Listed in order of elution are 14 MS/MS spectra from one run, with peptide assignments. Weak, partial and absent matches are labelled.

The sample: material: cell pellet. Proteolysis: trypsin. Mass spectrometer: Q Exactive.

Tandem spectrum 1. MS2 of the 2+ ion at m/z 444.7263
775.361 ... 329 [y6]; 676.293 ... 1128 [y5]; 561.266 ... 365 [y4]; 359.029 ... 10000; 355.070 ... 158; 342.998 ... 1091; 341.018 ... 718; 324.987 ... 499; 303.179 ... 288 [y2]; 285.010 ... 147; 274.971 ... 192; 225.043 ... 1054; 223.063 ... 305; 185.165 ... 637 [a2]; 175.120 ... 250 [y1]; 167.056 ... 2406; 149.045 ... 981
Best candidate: LVDEEQR
How sure: favoured
Competing matches: IVDEEQR (outside chance)
The sequence fits with Ile and with Leu.
Precursor neutral mass: 887.438 Da

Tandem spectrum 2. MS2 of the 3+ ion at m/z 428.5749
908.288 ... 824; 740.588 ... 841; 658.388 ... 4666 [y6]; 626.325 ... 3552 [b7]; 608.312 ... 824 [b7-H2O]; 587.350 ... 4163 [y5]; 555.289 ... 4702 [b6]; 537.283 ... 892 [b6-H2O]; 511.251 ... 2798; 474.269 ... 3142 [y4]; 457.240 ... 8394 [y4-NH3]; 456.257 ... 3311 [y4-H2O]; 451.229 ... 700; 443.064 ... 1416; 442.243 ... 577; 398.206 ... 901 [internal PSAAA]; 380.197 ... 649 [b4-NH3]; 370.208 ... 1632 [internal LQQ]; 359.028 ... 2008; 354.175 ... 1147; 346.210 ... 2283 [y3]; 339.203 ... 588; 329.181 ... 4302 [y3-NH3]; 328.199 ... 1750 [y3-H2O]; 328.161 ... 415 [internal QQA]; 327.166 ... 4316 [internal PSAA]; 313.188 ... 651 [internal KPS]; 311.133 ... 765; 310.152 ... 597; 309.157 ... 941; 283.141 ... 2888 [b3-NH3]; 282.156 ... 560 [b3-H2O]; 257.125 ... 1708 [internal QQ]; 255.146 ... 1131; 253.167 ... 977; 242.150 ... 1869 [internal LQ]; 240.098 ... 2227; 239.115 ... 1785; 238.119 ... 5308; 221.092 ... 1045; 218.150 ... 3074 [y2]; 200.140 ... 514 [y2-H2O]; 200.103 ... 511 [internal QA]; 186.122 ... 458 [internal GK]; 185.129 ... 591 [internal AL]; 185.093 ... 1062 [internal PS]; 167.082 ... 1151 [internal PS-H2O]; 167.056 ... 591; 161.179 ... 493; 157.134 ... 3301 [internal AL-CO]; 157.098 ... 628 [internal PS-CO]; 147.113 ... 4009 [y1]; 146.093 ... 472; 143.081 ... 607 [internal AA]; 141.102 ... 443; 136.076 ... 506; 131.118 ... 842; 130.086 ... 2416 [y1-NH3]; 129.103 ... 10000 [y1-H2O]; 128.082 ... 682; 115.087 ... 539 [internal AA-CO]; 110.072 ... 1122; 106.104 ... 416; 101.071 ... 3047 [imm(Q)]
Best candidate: NGKPSAAALQQAK
How sure: secure
Competing matches: nothing close
Backbone bonds with an ion: 7 of 12 | From protein: Uncharacterized protein (HMPREF9195_01905, A0AA87TEF7) | Precursor neutral mass: 1282.703 Da

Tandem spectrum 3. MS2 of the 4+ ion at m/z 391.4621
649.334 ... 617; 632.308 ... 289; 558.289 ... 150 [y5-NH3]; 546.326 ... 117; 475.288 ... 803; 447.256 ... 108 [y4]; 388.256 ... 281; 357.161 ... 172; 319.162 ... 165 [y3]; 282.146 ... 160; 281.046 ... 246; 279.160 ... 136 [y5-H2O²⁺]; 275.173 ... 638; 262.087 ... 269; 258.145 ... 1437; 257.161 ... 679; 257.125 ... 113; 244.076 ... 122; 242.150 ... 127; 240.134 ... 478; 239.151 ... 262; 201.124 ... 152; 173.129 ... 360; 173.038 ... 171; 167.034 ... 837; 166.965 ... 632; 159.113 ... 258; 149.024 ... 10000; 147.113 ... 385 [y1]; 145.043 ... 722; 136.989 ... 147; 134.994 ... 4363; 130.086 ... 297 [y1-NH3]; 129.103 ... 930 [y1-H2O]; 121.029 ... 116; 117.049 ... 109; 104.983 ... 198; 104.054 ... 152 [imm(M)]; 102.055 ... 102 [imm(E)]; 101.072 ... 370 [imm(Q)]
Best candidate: KTQEMIASVQKGDK
How sure: uncertain
Competing matches: nothing close
Precursor neutral mass: 1561.819 Da

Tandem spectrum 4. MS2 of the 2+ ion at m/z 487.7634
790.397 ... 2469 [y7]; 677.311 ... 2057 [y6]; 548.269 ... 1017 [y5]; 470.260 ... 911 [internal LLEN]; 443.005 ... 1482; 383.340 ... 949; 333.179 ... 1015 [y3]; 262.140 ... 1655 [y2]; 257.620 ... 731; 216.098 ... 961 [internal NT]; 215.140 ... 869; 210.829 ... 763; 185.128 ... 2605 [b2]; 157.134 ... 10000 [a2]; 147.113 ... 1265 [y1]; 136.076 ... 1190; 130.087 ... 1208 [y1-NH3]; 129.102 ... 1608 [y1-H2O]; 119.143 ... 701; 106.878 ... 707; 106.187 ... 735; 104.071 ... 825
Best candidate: ALLENTADK
How sure: secure
Competing matches: nothing close
Backbone bonds with an ion: 6 of 8 | From protein: Peptidase S8/S53 domain-containing protein (HMPREF9195_01547, A0AA87TG59) | Precursor neutral mass: 973.512 Da

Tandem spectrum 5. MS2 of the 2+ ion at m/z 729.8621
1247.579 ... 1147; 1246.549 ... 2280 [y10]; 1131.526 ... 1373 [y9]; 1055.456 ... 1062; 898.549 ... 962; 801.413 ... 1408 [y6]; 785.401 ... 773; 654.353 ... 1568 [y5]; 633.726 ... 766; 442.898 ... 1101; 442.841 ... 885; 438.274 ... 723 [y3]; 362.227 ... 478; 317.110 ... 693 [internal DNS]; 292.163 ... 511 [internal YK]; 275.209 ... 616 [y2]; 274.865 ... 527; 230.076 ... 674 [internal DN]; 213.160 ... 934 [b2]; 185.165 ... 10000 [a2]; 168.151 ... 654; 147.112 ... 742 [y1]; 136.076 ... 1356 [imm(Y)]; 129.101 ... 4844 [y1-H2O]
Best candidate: LVDNSEFSEYKK
How sure: secure
Competing matches: nothing close
Backbone bonds with an ion: 7 of 11 | Precursor neutral mass: 1457.710 Da

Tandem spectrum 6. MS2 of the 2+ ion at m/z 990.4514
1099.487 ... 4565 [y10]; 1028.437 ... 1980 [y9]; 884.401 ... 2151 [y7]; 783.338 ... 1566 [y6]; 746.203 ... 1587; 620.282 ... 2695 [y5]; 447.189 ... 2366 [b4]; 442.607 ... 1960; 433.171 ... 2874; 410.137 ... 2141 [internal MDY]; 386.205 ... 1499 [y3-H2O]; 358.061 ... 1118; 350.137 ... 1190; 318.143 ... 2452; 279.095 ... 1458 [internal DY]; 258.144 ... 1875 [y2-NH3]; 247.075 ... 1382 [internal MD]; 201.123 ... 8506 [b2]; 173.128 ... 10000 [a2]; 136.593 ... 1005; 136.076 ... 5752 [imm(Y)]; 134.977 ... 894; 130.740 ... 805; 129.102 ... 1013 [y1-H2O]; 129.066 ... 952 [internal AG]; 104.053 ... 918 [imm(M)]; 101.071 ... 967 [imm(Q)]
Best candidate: TVMDYATVAGSTYTDEQK
How sure: probable
Competing matches: nothing close
Backbone bonds with an ion: 7 of 17 | From protein: Flagellar filament outer layer protein (HMPREF9195_02104, A0AA87TE87) | Precursor neutral mass: 1978.888 Da

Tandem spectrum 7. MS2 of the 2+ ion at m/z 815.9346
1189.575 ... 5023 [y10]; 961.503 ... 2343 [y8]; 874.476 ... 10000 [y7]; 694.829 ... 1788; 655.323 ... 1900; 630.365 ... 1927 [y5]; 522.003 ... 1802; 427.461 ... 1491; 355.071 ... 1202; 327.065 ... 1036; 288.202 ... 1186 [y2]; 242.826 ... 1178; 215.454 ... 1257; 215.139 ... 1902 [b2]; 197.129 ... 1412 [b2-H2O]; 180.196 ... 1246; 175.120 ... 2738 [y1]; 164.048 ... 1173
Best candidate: LTVQNNSPFNVEIR
How sure: secure
Competing matches: nothing close
Backbone bonds with an ion: 7 of 13 | From protein: Lipoprotein (HMPREF9195_00447, A0AA87NRS3) | Precursor neutral mass: 1629.855 Da

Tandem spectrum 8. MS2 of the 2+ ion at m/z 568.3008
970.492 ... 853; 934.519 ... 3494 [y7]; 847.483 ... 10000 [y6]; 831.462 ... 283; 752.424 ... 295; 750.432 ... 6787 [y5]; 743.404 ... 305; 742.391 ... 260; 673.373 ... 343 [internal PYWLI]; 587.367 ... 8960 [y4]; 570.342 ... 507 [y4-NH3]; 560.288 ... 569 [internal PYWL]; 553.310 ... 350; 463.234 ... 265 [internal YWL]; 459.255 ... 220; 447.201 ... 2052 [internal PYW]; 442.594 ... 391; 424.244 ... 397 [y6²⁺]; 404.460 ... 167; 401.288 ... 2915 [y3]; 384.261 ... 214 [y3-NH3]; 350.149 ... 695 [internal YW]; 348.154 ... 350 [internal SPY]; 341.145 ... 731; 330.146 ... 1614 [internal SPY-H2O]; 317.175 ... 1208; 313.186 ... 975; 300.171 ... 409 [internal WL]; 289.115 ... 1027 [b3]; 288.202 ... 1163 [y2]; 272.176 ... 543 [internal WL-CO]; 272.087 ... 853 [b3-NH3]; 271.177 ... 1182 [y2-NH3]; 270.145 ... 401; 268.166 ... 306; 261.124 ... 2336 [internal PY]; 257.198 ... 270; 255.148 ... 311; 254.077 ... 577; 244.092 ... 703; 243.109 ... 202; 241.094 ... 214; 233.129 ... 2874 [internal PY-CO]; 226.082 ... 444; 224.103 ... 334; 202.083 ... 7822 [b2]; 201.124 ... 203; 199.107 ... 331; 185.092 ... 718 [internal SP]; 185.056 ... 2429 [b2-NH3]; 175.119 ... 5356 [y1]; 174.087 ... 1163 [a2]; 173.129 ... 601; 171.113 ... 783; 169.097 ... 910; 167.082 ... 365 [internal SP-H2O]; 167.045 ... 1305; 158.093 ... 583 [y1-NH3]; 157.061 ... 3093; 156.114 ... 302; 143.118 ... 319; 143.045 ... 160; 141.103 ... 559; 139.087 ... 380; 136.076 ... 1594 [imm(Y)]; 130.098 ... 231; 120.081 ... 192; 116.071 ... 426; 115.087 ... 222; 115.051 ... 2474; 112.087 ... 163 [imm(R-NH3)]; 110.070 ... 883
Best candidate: SNSPYWLIR
How sure: secure
Competing matches: nothing close
Backbone bonds with an ion: 7 of 8 | From protein: ABC3 transporter permease protein domain-containing protein (HMPREF9195_02237, A0AA87NPZ9) | Precursor neutral mass: 1134.587 Da

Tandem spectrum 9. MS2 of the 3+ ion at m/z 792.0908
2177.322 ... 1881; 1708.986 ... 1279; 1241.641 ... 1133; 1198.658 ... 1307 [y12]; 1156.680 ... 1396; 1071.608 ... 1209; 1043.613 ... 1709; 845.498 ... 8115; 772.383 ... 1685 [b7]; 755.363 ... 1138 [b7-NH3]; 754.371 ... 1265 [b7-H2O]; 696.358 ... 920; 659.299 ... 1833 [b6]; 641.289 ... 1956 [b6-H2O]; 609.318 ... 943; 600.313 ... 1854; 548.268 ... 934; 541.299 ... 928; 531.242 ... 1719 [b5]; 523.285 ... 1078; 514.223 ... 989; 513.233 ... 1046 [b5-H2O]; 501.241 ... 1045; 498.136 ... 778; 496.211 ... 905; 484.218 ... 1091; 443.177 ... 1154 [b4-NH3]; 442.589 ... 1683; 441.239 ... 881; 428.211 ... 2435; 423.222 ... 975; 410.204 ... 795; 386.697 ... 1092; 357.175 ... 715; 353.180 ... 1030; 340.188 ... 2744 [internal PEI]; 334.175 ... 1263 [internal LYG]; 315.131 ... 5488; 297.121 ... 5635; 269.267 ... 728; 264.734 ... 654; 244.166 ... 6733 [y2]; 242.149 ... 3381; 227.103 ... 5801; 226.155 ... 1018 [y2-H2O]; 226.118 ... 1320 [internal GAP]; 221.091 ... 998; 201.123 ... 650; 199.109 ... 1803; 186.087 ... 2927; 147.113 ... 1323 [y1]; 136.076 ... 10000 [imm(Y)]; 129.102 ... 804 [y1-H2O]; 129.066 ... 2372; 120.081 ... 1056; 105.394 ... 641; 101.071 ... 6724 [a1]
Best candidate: QTETAQLQLYGAPEITSVSIPK
How sure: probable
Competing matches: nothing close
Backbone bonds with an ion: 6 of 21 | Precursor neutral mass: 2373.251 Da

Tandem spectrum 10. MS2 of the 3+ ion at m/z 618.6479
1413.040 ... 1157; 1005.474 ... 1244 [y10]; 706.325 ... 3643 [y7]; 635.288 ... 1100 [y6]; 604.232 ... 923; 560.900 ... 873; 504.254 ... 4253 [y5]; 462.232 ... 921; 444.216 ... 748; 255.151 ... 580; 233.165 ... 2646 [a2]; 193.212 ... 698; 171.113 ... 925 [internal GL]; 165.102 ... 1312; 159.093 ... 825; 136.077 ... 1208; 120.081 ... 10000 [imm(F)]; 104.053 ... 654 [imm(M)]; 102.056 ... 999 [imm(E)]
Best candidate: IFPTSGFVGLEAMGNTGR
How sure: uncertain
Competing matches: nothing close
Precursor neutral mass: 1852.922 Da

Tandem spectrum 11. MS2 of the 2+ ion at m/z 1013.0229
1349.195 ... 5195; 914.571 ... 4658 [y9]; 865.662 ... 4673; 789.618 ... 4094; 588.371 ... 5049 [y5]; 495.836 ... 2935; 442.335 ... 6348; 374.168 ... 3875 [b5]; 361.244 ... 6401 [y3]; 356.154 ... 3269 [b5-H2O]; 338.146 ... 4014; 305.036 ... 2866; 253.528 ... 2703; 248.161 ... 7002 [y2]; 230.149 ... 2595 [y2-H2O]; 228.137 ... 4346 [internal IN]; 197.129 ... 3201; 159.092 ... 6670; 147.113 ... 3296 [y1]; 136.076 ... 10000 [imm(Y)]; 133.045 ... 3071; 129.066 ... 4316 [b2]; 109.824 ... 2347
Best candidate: GASSALYGSDAMGGVINIITK
How sure: probable
Competing matches: nothing close
Backbone bonds with an ion: 7 of 20 | Precursor neutral mass: 2024.031 Da

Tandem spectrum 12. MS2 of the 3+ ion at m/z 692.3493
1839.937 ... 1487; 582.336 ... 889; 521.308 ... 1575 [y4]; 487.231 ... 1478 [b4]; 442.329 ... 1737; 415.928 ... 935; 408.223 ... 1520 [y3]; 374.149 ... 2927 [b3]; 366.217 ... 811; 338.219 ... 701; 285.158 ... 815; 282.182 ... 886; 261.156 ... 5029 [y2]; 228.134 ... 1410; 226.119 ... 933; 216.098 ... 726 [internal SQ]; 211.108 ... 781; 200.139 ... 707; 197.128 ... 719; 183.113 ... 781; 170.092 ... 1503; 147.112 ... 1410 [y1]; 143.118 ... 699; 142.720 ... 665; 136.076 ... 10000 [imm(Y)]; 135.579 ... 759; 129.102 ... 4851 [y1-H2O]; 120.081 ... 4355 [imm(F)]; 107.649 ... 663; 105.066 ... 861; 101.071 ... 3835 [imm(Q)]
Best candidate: NMQLVTYVSQENFLFNK
How sure: probable
Competing matches: nothing close
Backbone bonds with an ion: 6 of 16 | From protein: ABC transporter ATP-binding protein (HMPREF9195_02167, A0AA87NNT2) | Precursor neutral mass: 2074.026 Da

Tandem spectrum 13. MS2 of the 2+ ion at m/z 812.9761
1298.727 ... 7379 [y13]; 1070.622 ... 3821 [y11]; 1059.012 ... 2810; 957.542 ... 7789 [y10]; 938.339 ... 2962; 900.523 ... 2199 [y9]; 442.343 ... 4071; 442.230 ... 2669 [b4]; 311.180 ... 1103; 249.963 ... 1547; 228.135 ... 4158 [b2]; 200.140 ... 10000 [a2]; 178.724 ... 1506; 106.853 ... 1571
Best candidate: NIVDLIGANVVVSVGR
How sure: probable
Competing matches: nothing close
Backbone bonds with an ion: 6 of 15 | From protein: Electron transfer flavoprotein subunit alpha (HMPREF9195_00090, A0AA87NNY1) | Precursor neutral mass: 1623.938 Da

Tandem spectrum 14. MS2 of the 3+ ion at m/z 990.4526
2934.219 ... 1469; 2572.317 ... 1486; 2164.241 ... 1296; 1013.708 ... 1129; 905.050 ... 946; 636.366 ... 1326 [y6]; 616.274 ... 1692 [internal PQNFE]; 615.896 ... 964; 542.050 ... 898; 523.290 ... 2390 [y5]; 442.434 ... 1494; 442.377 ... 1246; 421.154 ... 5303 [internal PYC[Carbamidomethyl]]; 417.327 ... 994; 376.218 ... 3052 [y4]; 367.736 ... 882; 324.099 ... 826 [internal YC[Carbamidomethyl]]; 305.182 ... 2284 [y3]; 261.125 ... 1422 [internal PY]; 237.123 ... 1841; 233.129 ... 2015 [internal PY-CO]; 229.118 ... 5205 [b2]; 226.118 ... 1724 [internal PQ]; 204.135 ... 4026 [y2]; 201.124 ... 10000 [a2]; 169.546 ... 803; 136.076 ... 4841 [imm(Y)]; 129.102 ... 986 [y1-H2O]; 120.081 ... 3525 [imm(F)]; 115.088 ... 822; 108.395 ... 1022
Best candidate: DIAPYC[Carbamidomethyl]PQNFESLTYADSNM[Oxidation]LFATGK
How sure: uncertain
Competing matches: nothing close
Precursor neutral mass: 2968.336 Da